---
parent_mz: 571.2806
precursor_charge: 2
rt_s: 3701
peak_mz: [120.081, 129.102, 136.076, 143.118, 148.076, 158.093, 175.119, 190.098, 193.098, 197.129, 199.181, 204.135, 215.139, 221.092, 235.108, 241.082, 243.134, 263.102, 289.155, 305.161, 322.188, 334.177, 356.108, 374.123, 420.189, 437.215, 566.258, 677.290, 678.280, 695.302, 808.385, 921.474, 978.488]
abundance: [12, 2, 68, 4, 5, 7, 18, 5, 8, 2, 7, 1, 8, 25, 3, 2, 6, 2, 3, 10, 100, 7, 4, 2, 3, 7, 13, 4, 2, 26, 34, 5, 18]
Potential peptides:
1. YGIIEEDFR (99%)
PTMs: none | Elemental formula: C52H76N12O17 | Monoisotopic mass: 1140.5451 Da | Precursor mass error: +1.3 ppm | Share of listed intensity explained: 93% | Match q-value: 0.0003 | Protein match: M18 family aminopeptidase (TDE_2589, Q73K28) | Taxon: Treponema denticola | Measured neutral mass: 1140.547 Da | Order not fixed by the main ion series: none
What each peak is:
imm. F: 120.081
imm. Y: 136.076
y1-NH3: 158.093
y1: 175.119
a2: 193.098
int. IE-CO: 215.139
b2: 221.092
int. DF-CO: 235.108
int. IE: 243.134
int. DF: 263.102
y2-NH3: 305.161
y2: 322.188
b3: 334.177
int. EED-H2O: 356.108
int. EED: 374.123
y3-NH3: 420.189
y3: 437.215
y4: 566.258
y5-H2O: 677.290
y5-NH3: 678.280
y5: 695.302
y6: 808.385
y7: 921.474
y8: 978.488

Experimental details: The sample was prepared from Treponema denticola ATCC 35405. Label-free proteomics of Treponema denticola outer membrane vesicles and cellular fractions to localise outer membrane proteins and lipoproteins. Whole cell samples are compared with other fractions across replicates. Conditions of this sample: strain: ATCC 35405. Protease used: trypsin. Measured on Q Exactive (HCD).